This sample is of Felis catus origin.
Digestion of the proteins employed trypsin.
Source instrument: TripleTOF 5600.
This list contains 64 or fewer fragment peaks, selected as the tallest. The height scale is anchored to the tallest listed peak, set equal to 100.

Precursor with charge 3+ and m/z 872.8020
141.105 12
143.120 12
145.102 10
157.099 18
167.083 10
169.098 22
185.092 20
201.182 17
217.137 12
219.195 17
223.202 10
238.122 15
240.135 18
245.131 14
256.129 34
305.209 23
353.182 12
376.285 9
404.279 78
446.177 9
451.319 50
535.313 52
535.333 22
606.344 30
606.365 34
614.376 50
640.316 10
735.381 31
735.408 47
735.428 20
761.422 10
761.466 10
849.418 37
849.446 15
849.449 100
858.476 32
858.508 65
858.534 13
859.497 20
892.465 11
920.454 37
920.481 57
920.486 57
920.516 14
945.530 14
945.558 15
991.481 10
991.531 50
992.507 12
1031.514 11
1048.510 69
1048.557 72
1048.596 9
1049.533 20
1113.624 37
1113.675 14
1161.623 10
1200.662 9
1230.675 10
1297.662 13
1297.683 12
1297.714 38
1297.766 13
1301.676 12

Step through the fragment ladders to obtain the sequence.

Neutral mass 2615.384 Da (precursor m/z 872.8020, 3+).

y series from the C-terminal end, starting value H2O + H+ (19.018):
y1 451.319: +432.301 = K(+304.21)
y2 614.376: +163.057 = Y
y4 858.508: +244.132 = a gap that could be F + P, or L/I + M
y5 945.530: +87.022 = S
y7 1113.624: +168.094 = a gap that could be A + P
y8 1200.662: +87.038 = S
y9 1297.714: +97.052 = P
The last y ion falls 1318.68 short of MH+, which corresponds to a gap of unknown composition

b-ion ladder, read starting at the N-terminus, from a single proton (1.007):
b1 404.279: +403.272 = V with the terminal +304.21
b2 535.313: +131.034 = M
b3 606.365: +71.052 = A
b4 735.408: +129.043 = E
b5 849.446: +114.038 = N
b6 920.481: +71.035 = A
b7 991.531: +71.050 = A
b8 1048.557: +57.026 = G
b9 1161.623: +113.066 = L/I

Across the two ladders, b 1161.623 to the complement of y 1297.714: 158.06 = a gap that could be A + S, or G + T

The steps fix (itraq8)-VMAENAAGL<158.06>PS<168.094>S<244.132>YK(itraq8), where a mass stands for residues that they leave open. L is written for L/I.

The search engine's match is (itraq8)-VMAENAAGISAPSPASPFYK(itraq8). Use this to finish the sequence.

158.06: SA, 158.069 by calculation
168.094: PA, 168.090 by calculation
244.132: PF, 244.121 by calculation
Total: 2615.388 Da calculated, 2615.384 Da from the precursor.

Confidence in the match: 99%
Identified fragments:
- 157.099: PS-CO internal
- 167.083: PS-H2O internal
- 169.098: AP internal
- 185.092: PS internal
- 245.131: PF internal
- 256.129: SAP internal
- 353.182: APSP internal
- 376.285: a1
- 404.279: b1
- 451.319: y1
- 535.313: b2
- 606.365: b3
- 614.376: y2
- 735.408: b4
- 849.446: b5
- 858.508: y4
- 920.481: b6
- 945.530: y5
- 991.531: b7
- 1031.514: b8-NH3
- 1048.557: b8
- 1113.624: y7
- 1161.623: b9
- 1200.662: y8
- 1297.714: y9
- 1301.676: b11-H2O